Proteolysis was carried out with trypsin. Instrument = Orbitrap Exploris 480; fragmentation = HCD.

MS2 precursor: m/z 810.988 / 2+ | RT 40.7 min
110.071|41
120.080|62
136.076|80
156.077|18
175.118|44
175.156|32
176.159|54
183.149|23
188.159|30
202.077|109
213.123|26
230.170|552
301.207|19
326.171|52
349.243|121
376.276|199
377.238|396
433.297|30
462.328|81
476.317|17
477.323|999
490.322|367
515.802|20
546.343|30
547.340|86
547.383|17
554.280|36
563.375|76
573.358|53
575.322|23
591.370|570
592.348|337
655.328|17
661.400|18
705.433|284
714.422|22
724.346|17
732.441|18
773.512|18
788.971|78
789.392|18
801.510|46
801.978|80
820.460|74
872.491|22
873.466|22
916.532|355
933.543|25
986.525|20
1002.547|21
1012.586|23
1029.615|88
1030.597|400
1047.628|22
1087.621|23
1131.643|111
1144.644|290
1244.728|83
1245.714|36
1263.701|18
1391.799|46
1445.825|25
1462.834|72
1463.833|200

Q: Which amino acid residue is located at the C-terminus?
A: Lysine, K.

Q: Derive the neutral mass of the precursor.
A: Result 1619.961 Da; calc: (m/z − 1.00728) × 2.

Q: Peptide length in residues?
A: 10 residues.

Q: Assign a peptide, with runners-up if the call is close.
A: [TMT6plex]-FLTPLDIN[Deamidated]TK[TMT6plex], probability 99%

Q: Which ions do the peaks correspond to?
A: {"120.080": "imm. F", "230.170": "tag ion", "326.171": "int. PLD", "349.243": "a_1", "376.276": "y_1", "377.238": "b_1", "462.328": "a_2", "477.323": "y_2", "490.322": "b_2", "515.802": "y_7 2+", "554.280": "int. PLDIN[Deamidated]", "563.375": "a_3", "573.358": "b_3-H2O", "575.322": "y_3-NH3", "591.370": "b_3", "592.348": "y_3", "655.328": "int. PLDIN[Deamidated]T", "705.433": "y_4", "773.512": "a_5", "801.510": "b_5", "801.978": "parent-H2O 2+", "820.460": "y_5", "916.532": "b_6", "933.543": "y_6", "1012.586": "y_7-H2O", "1029.615": "b_7", "1030.597": "y_7", "1131.643": "y_8", "1144.644": "b_8", "1244.728": "y_9"}

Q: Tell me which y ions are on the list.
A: y1, y2, y3, y4, y5, y6, y7, y8 and y9.

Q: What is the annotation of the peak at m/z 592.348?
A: The peak at m/z 592.348 is assigned to y_3, which represents the last 3 residues (NTK), charge 1+.

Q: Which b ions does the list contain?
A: b1, b2, b3, b5, b6, b7 and b8.

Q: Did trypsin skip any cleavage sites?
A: No, none.